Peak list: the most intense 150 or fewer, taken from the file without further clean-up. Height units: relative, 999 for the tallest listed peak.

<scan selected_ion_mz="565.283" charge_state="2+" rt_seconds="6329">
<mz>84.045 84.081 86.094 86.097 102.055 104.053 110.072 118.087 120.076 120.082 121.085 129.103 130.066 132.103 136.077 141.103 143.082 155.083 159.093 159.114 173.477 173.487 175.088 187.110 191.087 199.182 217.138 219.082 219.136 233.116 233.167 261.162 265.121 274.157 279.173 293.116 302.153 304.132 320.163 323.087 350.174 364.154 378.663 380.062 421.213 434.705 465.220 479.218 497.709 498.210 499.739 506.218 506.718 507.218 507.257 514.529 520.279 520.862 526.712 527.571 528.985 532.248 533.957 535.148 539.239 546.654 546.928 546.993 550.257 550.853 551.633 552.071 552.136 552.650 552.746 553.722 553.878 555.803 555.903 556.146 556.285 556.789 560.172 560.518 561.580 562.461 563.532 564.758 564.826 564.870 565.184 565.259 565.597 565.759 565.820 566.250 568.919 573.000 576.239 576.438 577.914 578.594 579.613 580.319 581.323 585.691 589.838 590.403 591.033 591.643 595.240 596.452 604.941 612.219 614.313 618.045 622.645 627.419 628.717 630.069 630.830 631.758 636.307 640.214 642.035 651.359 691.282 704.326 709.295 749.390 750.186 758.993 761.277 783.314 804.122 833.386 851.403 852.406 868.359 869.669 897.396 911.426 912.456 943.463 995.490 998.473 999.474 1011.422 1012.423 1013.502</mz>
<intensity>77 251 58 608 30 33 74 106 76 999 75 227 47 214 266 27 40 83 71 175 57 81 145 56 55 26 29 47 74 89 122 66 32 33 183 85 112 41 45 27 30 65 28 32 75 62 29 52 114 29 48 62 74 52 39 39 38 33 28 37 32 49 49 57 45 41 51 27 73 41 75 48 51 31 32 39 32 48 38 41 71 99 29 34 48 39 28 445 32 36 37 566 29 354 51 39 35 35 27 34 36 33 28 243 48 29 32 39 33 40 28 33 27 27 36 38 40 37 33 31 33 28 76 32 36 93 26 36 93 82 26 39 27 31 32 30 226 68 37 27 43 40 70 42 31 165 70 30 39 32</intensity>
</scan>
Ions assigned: [(132.103, "y1 +L"), (279.173, "y2 +F"), (580.319, "y5 +PGF"), (651.359, "y6 +A"), (943.463, "y8 +YE"), (187.110, "b2 +SV"), (350.174, "b3 +Y"), (479.218, "b4 +E"), (550.257, "b5 +A"), (704.326, "b7 +PG"), (851.403, "b8 +F"), (998.473, "b9 +F"), (261.162, "y2-18"), (532.248, "b5-18"), (833.386, "b8-18"), (159.114, "a2"), (556.285, "prec-18^2"), (155.083, "internal PG"), (265.121, "internal YE-28"), (293.116, "internal YE"), (302.153, "internal PGF"), (364.154, "internal YEA"), (84.045, "Imm-E-18"), (86.097, "Imm-L/I"), (102.055, "Imm-E"), (120.082, "Imm-F"), (136.077, "Imm-Y"), (121.085, "Imm-F iso1"), (581.323, "y5 iso1"), (852.406, "b8 iso1"), (999.474, "b9 iso1")]
Peptide call: SVYEAPGFFL (0.99)
Modifications: none; Elemental formula: C56H76N10O15; Cleavages seen: 7 of 9; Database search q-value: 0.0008; Protein: 5'(3')-deoxyribonucleotidase, cytosolic type (NT5C, Q8TCD5); Protein positions: 63-72; Organism: Homo sapiens

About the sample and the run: In terms of species, the sample is from Homo sapiens. Recorded for this sample: run type: fraction series; strain: SK-N-MC expressing HLA-A*02:01; material: cells; health: Ewing sarcoma; treatment: interferon gamma; dose: 100 IU/mL; time: 24 h; extract: HLA class I peptides (bb7.2 immunoprecipitation); fraction: 6. Protease: none. The fragmentation method was HCD, and the measurements were made on Orbitrap Fusion.